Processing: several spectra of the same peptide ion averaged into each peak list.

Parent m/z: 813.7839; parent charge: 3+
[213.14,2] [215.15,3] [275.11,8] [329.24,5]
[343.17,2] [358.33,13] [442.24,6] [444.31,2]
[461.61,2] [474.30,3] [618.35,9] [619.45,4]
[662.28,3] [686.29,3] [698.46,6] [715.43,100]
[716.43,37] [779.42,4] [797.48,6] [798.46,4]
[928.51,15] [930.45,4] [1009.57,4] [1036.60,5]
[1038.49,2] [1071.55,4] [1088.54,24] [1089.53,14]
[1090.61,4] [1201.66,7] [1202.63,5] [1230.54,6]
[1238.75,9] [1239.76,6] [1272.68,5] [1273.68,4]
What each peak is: y7 715.43, y7 isotope 716.43, y10 1088.54, y9 928.51, y10 isotope 1089.53, y7^2+ 358.33, b12 1238.75, y6 618.35, y11 1201.66, b12 isotope 1239.76, y7-17 698.46, y11 isotope 1202.63, y12 1272.68, b3 329.24, b10-18 1036.60, b7-18 779.42, y6 isotope 619.45, y10-17 1071.55, y12 isotope 1273.68, y4 474.30
Possible identities:
* LSKEL(+6)GYLGSLAIC(cam)NVPGSSLVR (high, 90%)
Bond coverage: 8 of 22 | Protein match: Glutamine--fructose-6-phosphate aminotransferase [isomerizing] (glmS, P17169) | Protein positions: 362-384

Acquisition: The sample under study is from Escherichia coli. Fragmentation method: HCD. Expect fragment mass errors of up to 0.5 m/z.